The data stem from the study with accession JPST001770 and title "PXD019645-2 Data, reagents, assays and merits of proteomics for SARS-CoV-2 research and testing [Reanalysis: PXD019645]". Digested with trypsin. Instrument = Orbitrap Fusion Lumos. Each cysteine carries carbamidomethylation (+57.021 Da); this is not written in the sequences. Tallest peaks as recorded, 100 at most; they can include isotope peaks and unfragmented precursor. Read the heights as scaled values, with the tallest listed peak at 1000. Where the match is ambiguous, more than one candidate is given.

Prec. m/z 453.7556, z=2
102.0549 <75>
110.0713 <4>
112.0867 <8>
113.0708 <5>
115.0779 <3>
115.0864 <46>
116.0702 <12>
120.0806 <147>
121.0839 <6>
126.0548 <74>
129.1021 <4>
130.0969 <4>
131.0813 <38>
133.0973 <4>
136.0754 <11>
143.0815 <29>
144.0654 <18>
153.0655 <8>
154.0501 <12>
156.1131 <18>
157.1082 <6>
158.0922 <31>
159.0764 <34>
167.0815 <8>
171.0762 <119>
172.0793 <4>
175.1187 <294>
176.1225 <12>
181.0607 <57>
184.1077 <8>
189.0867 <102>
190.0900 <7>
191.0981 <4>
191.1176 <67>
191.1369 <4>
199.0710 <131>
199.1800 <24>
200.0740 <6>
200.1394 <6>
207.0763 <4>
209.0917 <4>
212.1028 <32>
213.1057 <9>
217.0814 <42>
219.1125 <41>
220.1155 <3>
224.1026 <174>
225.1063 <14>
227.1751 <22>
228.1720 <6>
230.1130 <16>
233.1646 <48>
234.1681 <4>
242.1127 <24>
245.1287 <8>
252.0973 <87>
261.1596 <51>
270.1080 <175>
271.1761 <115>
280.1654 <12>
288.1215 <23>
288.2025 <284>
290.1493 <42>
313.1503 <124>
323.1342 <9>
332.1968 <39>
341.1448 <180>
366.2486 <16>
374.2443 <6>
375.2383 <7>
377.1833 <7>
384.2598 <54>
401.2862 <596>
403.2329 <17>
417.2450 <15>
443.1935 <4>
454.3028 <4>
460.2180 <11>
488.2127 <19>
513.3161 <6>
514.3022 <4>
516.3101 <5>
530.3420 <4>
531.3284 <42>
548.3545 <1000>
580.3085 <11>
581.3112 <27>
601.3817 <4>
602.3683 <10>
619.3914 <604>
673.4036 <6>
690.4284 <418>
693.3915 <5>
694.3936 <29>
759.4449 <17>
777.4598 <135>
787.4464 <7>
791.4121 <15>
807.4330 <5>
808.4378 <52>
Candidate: ESAAFLLR
Match probability: 99%
PTMs: none
Chemical formula: C41H67N11O12
Precursor error: -0.5 ppm
Share of listed intensity explained: 83%
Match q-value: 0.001
Neutral mass: 905.497 Da
Residues whose order the peaks leave open: none
Assignments:
m/z 548.3545: y_4
m/z 619.3914: y_5
m/z 401.2862: y_3
m/z 690.4284: y_6
m/z 175.1187: y_1
m/z 288.2025: y_2
m/z 341.1448: b_4-H2O
m/z 270.1080: b_3-H2O
m/z 120.0806: immonium F
m/z 777.4598: y_7
m/z 199.0710: b_2-H2O
m/z 271.1761: y_2-NH3
m/z 189.0867: a_2
m/z 102.0549: a_1
m/z 191.1176: internal AF-CO
m/z 384.2598: y_3-NH3
m/z 261.1596: internal FL
m/z 233.1646: internal FL-CO
m/z 115.0864: internal AA-CO
m/z 217.0814: b_2
m/z 290.1493: internal AAF
m/z 531.3284: y_4-NH3
m/z 219.1125: internal AF
m/z 332.1968: internal AFL
m/z 131.0813: internal SA-CO
m/z 159.0764: internal SA
m/z 212.1028: internal SAA-H2O
m/z 158.0922: y_1-NH3
m/z 143.0815: internal AA
m/z 199.1800: internal LL-CO
m/z 288.1215: b_3
m/z 227.1751: internal LL
m/z 488.2127: b_5-H2O
m/z 403.2329: internal AAFL
m/z 759.4449: y_7-H2O
m/z 230.1130: internal SAA
m/z 176.1225: y_1 M+1
m/z 602.3683: y_5-NH3
m/z 213.1057: internal SAA-H2O M+1
m/z 112.0867: immonium R-NH3
m/z 377.1833: internal SAAF
m/z 190.0900: a_2 M+1
m/z 200.0740: b_2-H2O M+1
m/z 374.2443: internal FLL
m/z 157.1082: y_1-H2O
m/z 121.0839: immonium F M+1
m/z 673.4036: y_6-NH3
m/z 234.1681: internal FL-CO M+1
m/z 530.3420: y_4-H2O
m/z 220.1155: internal AF M+1